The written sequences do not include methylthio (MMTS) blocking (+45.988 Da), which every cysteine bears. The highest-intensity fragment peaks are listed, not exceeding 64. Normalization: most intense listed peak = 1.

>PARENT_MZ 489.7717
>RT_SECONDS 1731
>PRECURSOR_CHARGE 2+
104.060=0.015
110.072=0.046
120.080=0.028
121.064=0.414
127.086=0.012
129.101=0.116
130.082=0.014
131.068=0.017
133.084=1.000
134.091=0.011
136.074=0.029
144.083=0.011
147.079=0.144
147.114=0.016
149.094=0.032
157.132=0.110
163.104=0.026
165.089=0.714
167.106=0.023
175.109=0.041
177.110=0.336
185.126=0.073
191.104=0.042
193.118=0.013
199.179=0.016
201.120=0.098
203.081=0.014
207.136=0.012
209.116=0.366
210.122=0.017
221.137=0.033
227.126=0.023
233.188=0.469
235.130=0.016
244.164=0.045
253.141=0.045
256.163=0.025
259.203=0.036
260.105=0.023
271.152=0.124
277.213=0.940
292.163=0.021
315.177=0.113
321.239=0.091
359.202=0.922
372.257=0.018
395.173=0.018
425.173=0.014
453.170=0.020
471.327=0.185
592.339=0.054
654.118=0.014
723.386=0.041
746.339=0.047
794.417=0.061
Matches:
1. ALAMGYKPK, highly likely
Mods: none
Molecular formula: C45H75N11O11S
Precursor error: -8.1 ppm
Intensity explained: 8%
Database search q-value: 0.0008
Protein: Trifunctional enzyme subunit beta, mitochondrial (Hadhb, Q99JY0)
Protein positions: 327-335
Neutral mass: 977.529 Da
Order taken from the database: A1-L2, G5-Y6
Fragment ions:
m/z 129.101: y1-H2O
m/z 136.074: immonium Y
m/z 147.114: y1
m/z 157.132: a2
m/z 185.126: b2
m/z 244.164: y2
m/z 256.163: b3
m/z 372.257: y3
m/z 592.339: y5
m/z 723.386: y6
m/z 794.417: y7

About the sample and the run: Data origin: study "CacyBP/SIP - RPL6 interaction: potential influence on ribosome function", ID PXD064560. Sample: Mus musculus. The sample: strain: NB2a neuroblastoma cell line; material: cell lysate. Proteolytic enzyme: trypsin.